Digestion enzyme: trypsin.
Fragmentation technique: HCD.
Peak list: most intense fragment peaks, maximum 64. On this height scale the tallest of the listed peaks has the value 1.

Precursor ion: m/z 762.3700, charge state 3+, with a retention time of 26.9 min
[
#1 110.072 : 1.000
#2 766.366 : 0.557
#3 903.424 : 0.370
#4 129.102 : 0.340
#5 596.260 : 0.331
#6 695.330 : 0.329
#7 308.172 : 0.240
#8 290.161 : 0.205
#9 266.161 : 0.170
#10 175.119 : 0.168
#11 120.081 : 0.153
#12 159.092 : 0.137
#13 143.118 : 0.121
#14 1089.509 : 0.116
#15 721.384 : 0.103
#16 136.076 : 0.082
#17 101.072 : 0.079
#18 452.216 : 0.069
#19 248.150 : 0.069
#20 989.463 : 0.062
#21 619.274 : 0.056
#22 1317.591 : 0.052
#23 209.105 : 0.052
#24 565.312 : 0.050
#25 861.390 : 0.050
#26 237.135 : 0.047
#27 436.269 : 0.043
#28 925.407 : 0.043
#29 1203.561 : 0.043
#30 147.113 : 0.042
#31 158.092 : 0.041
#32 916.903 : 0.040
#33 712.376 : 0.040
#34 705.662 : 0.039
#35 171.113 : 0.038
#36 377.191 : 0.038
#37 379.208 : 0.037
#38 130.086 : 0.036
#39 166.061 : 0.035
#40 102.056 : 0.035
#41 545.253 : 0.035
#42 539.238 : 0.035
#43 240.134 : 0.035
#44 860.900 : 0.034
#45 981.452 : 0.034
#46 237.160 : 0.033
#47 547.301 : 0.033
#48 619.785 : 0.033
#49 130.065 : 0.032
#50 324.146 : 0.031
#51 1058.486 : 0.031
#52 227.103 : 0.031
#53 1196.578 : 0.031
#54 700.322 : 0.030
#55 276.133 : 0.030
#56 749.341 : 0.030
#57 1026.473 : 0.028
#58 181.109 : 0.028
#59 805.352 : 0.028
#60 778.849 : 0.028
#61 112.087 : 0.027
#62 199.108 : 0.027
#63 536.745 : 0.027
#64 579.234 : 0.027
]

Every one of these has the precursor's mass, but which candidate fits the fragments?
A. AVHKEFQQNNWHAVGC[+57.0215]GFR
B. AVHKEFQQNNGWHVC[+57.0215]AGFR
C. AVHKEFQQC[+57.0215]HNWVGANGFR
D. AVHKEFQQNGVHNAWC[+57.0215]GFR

Option A. Looking at matched b and y ions, we get 21 for A, 15 for B, 12 for C and 13 for D.

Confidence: good, 90%
Peaks accounted for: 175.119 (y1), 379.208 (y3), 539.238 (y4), 596.260 (y5), 695.330 (y6), 766.366 (y7), 903.424 (y8), 452.216 (y8^2), 1089.509 (y9), 545.253 (y9^2), 1203.561 (y10), 1317.591 (y11), 860.900 (y14^2), 925.407 (y15^2), 989.463 (y16^2), 705.662 (y17^3), 171.113 (b2), 308.172 (b3), 436.269 (b4), 565.312 (b5), 712.376 (b6), 1196.578 (b10), 158.092 (y1-NH3), 579.234 (y5-NH3), 749.341 (y7-NH3), 536.745 (y9-NH3^2), 778.849 (y13-NH3^2), 916.903 (y15-NH3^2), 290.161 (b3-H2O), 547.301 (b5-H2O), 143.118 (a2), 181.109 (internal HA-CO), 209.105 (internal HA), 237.135 (internal VH), 266.161 (internal HK), 276.133 (internal FQ), 324.146 (internal WH), 101.072 (imm(Q)), 102.056 (imm(E)), 110.072 (imm(H)), 112.087 (imm(R-NH3)), 120.081 (imm(F)), 159.092 (imm(W))